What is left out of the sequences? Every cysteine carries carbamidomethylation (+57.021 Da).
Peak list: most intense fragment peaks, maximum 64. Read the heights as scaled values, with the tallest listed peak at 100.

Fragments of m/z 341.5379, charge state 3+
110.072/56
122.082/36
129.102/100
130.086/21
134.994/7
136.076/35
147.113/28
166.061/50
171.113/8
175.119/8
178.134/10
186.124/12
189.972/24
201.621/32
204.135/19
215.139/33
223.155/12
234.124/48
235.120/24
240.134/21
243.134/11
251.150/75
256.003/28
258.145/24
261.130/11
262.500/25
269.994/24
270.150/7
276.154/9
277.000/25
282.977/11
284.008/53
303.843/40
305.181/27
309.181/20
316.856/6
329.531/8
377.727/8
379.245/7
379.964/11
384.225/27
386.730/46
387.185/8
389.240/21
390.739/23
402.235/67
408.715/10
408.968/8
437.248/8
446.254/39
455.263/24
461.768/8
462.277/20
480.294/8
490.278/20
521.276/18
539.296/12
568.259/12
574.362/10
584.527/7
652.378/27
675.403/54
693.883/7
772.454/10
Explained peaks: {"129.102": "y1-H2O", "402.235": "y4", "110.072": "imm H", "303.843": "y8+++", "446.254": "y8-H2O++", "215.139": "a2", "201.621": "y4++", "147.113": "y1", "305.181": "y3", "384.225": "y4-H2O", "652.378": "y6", "455.263": "y8++", "390.739": "y7++", "130.086": "y1-NH3", "204.135": "y2", "521.276": "y5-H2O", "186.124": "y2-H2O", "539.296": "y5", "243.134": "b2", "270.150": "y5++", "379.245": "internal KIH"}
Proposed peptide: LEKIHPTGK, secure, 99%
PTMs: none | Molecular formula: C46H79N13O13 | Theoretical neutral mass: 1021.5920 Da | Share of listed intensity explained: 42% | Bonds covered: 8 of 8 | Protein match: Replication protein A 14 kDa subunit (RPA3, P35244) | Residues: 31-39 | Protein's organism: Homo sapiens | Neutral mass: 1021.592 Da | Order not shown by the fragments: none

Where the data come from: The sample under study is from Homo sapiens. Cleavage enzyme: trypsin. Fragment ions were generated by HCD.